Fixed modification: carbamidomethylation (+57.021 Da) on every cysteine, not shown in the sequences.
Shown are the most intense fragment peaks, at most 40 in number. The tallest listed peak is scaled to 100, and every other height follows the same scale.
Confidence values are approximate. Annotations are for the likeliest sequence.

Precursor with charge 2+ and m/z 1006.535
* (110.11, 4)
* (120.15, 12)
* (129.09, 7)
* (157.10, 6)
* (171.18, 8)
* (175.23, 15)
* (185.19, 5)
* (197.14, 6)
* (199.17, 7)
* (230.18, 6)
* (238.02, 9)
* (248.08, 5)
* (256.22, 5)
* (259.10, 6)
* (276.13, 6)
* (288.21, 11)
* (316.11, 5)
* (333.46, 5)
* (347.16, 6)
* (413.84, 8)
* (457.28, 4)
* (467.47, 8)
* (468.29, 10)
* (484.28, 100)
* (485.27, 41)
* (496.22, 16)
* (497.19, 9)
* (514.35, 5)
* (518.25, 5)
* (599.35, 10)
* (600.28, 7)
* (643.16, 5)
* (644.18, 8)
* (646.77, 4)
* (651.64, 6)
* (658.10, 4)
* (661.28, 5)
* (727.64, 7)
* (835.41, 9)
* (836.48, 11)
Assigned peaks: 484.28 is y(4), 485.27 is y(4) M+1, 175.23 is y(1), 120.15 is immonium F, 288.21 is y(2), 599.35 is y(5), 835.41 is y(7), 276.13 is b(2), 259.10 is b(2)-NH3, 157.10 is y(1)-H2O, 248.08 is a(2), 514.35 is b(5)-NH3, 316.11 is b(3)-NH3, 661.28 is b(6)-NH3, 110.11 is immonium H
Likeliest peptide: QFGPTFALDTVHVDPVIR (99%)
Mods: none
Calculated monoisotopic mass: 2011.0527 Da
Matched intensity: 58%
Stretches of unproven order: Q1-F2, G3-V11, H12-V13, P15-V16

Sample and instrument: The peptides result from digestion with trypsin. Spectra from Orbitrap Fusion Lumos. MS2 resolution: low (0.5 m/z tolerance).